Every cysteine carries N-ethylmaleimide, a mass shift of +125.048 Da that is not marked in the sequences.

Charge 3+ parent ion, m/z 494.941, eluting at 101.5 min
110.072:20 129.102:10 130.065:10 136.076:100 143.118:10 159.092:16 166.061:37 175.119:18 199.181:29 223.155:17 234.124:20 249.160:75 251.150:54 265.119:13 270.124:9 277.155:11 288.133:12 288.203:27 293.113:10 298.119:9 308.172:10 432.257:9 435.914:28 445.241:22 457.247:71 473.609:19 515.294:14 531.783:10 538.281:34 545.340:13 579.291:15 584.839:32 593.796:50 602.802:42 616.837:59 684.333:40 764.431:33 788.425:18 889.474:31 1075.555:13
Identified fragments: immonium H at 110.072; y1 at 175.119; a2 at 223.155; b2 at 251.150; b3 at 308.172; y3 at 432.257; y11(3+) at 457.247; precursor-CH4SO(3+) at 473.609; y4-CH4SO at 515.294; y8(2+) at 531.783; y4 at 579.291; y10-CH4SO(2+) at 584.839; y10(2+) at 616.837
Candidates, best first:
- IHGILEQIM(ox)KER - confident
Modified residues: oxidation on M9; Calculated monoisotopic mass: 1481.8024 Da; Intensity explained: 33%; Protein: Secretory 24CD, isoform C (Sec24CD, M9PC99); Position in protein: 1131-1142; Species: Drosophila melanogaster; Order taken from the database: L5-I8, K10-E11

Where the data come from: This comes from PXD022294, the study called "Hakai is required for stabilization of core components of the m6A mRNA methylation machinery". The analysed material came from Drosophila melanogaster. Sample details: strain: S2R+; material: cells; genotype: control knockdown (lacZ dsRNA). The digesting enzyme was trypsin. Instrument used: Q Exactive Plus. Fragmentation used: HCD.